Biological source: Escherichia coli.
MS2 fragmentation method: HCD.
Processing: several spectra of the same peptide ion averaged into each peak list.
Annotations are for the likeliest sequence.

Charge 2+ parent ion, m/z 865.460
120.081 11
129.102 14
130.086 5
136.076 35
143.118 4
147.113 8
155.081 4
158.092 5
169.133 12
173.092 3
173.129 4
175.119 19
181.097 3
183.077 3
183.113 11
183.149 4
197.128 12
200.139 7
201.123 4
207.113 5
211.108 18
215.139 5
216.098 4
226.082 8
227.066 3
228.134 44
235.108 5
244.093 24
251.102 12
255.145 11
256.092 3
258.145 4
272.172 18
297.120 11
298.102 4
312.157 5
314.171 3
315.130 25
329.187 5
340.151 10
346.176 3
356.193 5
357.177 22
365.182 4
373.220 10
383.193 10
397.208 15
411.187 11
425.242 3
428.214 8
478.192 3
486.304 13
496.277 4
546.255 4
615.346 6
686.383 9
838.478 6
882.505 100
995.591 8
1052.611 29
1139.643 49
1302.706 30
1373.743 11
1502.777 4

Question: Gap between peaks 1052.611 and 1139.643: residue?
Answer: Delta = 87.032; match: serine (S) (residue mass 87.032).

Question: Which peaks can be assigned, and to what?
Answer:
y1 175.119
y2 272.172
y3 373.220
y4 486.304
y5 615.346
y6 686.383
y8 882.505
y9 995.591
y10 1052.611
y11 1139.643
y12 1302.706
y13 1373.743
y14 1502.777
b2 228.134
b3 357.177
b4 428.214
y1-17 158.092
y2-17 255.145
y3-17 356.193
b2-17 211.108
b3-17 340.151
b4-17 411.187
a2 200.139
int(PV-28) 169.133
int(PV) 197.128
int(AY-28) 207.113
int(IT) 215.139
int(NE-28) 216.098
int(NE-18) 226.082
int(AY) 235.108
int(NE) 244.093
int(YS) 251.102
int(SGL) 258.145
int(NEA-18) 297.120
int(AEI) 314.171
int(NEA) 315.130
int(PVAE) 397.208
int(NEAY) 478.192
imm. Y 136.076

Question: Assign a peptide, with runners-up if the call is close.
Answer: LNEAYSGLPVAEITPR (prob. 0.99)

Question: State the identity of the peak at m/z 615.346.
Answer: The peak at m/z 615.346 is y5: the last 5 residues (EITPR), charge 1+.

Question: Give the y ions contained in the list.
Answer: y1, y2, y3, y4, y5, y6, y8, y9, y10, y11, y12, y13 and y14.

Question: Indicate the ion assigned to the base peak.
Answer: The peak at m/z 882.505 is y8: the last 8 residues (PVAEITPR), charge 1+.

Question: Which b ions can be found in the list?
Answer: b2, b3 and b4.